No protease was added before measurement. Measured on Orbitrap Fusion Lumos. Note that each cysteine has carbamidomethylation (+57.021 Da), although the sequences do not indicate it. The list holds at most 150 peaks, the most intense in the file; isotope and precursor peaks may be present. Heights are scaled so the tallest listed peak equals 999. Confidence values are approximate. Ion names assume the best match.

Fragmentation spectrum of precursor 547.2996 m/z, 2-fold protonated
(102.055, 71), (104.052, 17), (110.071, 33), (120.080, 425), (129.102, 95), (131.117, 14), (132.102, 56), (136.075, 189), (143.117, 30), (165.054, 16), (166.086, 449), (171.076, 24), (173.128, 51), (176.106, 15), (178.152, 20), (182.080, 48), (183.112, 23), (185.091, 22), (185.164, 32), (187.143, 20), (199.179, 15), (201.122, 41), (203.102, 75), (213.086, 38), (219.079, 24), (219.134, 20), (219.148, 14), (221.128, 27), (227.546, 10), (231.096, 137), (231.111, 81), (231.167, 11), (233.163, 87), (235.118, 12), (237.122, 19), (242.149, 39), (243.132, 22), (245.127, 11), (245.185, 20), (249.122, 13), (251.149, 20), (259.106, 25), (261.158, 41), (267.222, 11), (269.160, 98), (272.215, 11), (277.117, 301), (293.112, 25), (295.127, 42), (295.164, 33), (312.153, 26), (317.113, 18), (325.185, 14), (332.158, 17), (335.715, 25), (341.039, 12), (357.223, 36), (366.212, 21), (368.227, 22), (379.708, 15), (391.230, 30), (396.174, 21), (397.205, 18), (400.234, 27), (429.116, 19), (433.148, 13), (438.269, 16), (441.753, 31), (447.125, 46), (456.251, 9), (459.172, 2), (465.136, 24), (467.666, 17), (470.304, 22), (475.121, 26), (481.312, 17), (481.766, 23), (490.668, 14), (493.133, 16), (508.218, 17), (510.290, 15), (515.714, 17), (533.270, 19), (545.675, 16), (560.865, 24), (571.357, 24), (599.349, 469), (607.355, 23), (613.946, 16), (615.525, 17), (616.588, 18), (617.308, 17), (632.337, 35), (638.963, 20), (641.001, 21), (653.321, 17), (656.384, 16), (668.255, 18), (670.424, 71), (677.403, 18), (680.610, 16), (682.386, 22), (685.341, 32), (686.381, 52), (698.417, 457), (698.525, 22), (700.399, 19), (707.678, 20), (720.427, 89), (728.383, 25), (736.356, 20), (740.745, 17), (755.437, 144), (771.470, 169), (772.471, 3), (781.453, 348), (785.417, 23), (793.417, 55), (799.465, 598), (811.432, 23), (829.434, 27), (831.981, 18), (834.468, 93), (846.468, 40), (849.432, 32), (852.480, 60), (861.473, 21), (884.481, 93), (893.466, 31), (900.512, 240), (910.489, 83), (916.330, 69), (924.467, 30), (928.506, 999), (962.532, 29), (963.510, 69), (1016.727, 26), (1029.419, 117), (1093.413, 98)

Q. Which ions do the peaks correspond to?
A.
166.086 y1
295.127 y2
396.174 y3
893.466 y7
201.122 b2
357.223 b3
470.304 b4
599.349 b5
698.417 b6
799.465 b7
400.234 b7 2+
928.506 b8
277.117 y2-H2O
183.112 b2-H2O
781.453 b7-H2O
391.230 b7-H2O 2+
910.489 b8-H2O
173.128 a2
571.357 a5
670.424 a6
771.470 a7
900.512 a8
203.102 int. TE-CO
213.086 int. TE-H2O
231.096 int. TE
243.132 int. LE
102.055 imm E
120.080 imm F
772.471 a7 M+1

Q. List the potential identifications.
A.
  SLRLEVTEF (0.99)

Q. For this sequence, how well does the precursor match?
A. The m/z calculates to 547.2980, so the error is +2.9 ppm.

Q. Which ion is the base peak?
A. Ion b8 is the peak at m/z 928.506: the first 8 residues (SLRLEVTE), charge 1+.

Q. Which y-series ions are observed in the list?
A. y1, y2, y3 and y7.

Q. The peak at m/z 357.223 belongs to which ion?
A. At m/z 357.223 the ion is b3, which denotes the first 3 residues (SLR), charge 1+.